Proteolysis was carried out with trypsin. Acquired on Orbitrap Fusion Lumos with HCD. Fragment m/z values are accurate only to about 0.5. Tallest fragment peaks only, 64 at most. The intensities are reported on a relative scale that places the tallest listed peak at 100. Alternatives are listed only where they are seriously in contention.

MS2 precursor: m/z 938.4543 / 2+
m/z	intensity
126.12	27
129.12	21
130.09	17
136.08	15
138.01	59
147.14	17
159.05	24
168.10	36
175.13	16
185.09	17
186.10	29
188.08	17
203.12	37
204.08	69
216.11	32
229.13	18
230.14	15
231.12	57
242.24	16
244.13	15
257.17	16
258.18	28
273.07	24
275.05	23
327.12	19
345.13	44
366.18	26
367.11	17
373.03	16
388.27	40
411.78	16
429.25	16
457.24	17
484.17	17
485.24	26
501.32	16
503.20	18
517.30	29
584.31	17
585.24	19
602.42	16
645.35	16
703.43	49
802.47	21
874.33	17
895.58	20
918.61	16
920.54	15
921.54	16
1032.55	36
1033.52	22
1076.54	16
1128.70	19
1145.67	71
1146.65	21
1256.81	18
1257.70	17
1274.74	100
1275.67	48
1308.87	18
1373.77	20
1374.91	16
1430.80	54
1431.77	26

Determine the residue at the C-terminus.
Lysine [K].

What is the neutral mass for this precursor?
The calculation (m/z − 1.00728) × 2 returns 1874.894 Da.

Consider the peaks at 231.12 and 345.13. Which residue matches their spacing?
It works out to 114.01, which fits asparagine (N) (residue mass 114.04).

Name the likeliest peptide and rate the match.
{"TENTGVELDDVWELQK": "99%"}

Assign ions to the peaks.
{"y1-H2O": 129.12, "y1": 147.14, "imm. W": 159.05, "a2": 203.12, "b2": 231.12, "y2-H2O": 257.17, "y2-NH3": 258.18, "b3-H2O": 327.12, "b3": 345.13, "y3": 388.27, "b4-NH3": 429.25, "b5-H2O": 485.24, "b5": 503.20, "y4": 517.30, "b6-H2O": 584.31, "b6-NH3": 585.24, "b6": 602.42, "y5": 703.43, "y6": 802.47, "y8": 1032.55, "y8 iso1": 1033.52, "y9": 1145.67, "y9 iso1": 1146.65, "y10": 1274.74, "y10 iso1": 1275.67, "y11": 1373.77, "y11 iso1": 1374.91, "y12": 1430.80, "y12 iso1": 1431.77}

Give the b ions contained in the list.
b2, b3, b5 and b6.

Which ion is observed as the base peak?
m/z 1274.74 represents y10, namely the last 10 residues (ELDDVWELQK), charge 1+.